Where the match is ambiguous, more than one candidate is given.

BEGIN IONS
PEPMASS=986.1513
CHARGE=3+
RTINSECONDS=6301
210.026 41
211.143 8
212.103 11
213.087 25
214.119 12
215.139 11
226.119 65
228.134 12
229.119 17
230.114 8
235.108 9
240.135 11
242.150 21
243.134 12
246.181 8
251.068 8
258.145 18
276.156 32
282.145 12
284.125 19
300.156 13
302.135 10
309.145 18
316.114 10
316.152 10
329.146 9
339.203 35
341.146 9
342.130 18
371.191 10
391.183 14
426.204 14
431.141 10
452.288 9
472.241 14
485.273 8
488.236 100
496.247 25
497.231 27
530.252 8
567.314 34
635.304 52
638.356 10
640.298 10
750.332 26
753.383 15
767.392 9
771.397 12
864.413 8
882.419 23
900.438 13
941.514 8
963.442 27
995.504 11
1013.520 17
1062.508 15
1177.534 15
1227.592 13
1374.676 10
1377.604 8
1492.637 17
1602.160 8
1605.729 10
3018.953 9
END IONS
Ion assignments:
276.156  y_2
391.183  y_3
488.236  y_4
635.304  y_5
750.332  y_6
963.442  y_8
1062.508  y_9
1177.534  y_10
1492.637  y_13
1605.729  y_14
229.119  b_2
300.156  b_3
530.252  b_5
771.397  b_7
900.438  b_8
1013.520  b_9
258.145  y_2-H2O
282.145  b_3-H2O
640.298  b_6-H2O
753.383  b_7-H2O
882.419  b_8-H2O
995.504  b_9-H2O
211.143  int. IP
212.103  int. TQ-H2O
213.087  int. PD
214.119  int. VN
215.139  int. LE-CO
226.119  int. PQ
230.114  int. TQ
242.150  int. QL
243.134  int. LE
284.125  int. AET-H2O
302.135  int. AET
316.114  int. DAE
329.146  int. DVN
339.203  int. IPQ
342.130  int. PDE
371.191  int. QLE
431.141  int. DAED
452.288  int. IPQL
472.241  int. ETQL
567.314  int. PQLLD
638.356  int. PQLLDA
Call: EVAETQLEIPQLLDAEDVNVDFPDEK (0.99)
Mods: none; Chemical formula: C129H202N30O49; Precursor mass error: +2.8 ppm; Share of listed intensity explained: 75%; Bonds covered: 16 of 25; Peptide ends: one end was not made by the enzyme

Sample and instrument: Sample details: organism: Montipora capitata; material: coral tissue and skeletal matrix. Digestion of the proteins employed trypsin. Fragmentation by HCD; spectra measured on Q Exactive.